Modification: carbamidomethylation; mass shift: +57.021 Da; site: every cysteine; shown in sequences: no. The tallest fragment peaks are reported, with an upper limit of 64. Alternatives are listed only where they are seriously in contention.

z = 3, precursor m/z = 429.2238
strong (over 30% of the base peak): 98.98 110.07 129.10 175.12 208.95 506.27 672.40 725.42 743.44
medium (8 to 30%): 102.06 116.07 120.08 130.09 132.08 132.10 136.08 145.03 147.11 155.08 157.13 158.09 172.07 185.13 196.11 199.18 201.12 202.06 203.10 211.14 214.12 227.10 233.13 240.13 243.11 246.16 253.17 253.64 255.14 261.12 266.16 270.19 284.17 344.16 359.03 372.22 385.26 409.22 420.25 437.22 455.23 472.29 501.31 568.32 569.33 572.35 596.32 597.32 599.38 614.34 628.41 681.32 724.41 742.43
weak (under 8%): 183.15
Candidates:
1) KYYPEVPYAR [0.99]
PTMs: none; Molecular formula: C62H88N14O16; Residues the ladder does not order: K1-Y3, P4-E5
What each peak is:
y(1)+: 175.12
y(2)+: 246.16
y(3)+: 409.22
y(4)+: 506.27
y(4)++: 253.64
b(3)+: 455.23
b(5)+: 681.32
y(1)-NH3+: 158.09
b(3)-H2O+: 437.22
Imm-E: 102.06
Imm-Y: 136.08

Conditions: Proteolysis was carried out with trypsin.